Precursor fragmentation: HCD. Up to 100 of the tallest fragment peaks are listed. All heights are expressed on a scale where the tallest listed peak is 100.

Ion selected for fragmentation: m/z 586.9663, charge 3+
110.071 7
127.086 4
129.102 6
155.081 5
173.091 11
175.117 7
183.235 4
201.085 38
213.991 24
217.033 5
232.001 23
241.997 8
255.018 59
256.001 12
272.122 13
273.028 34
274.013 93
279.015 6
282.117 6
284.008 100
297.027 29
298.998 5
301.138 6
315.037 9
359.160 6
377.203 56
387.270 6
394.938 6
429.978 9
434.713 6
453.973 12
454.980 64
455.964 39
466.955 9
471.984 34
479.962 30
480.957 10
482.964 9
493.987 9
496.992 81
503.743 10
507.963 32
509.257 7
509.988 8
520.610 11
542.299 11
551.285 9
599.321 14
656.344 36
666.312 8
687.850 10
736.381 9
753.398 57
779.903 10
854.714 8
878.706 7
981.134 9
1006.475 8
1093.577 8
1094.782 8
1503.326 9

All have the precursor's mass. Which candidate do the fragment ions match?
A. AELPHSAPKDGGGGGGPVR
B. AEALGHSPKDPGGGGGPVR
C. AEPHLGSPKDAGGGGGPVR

Best fit: B
Series b and y, matched ions: 7 for A, 15 for B and 7 for C.

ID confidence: almost certain, 99%
Assignments: 753.40 y9; 377.20 y9^2+; 201.09 b2; 656.34 y8; 599.32 y7; 272.12 b3; 173.09 a2; 542.30 y6; 779.90 y17^2+; 687.85 y15^2+; 503.74 b10^2+; 736.38 y9-NH3; 1006.48 b10; 666.31 b7; 1093.58 y12; 175.12 y1; 110.07 imm(H); 434.71 y10^2+; 282.12 int GHS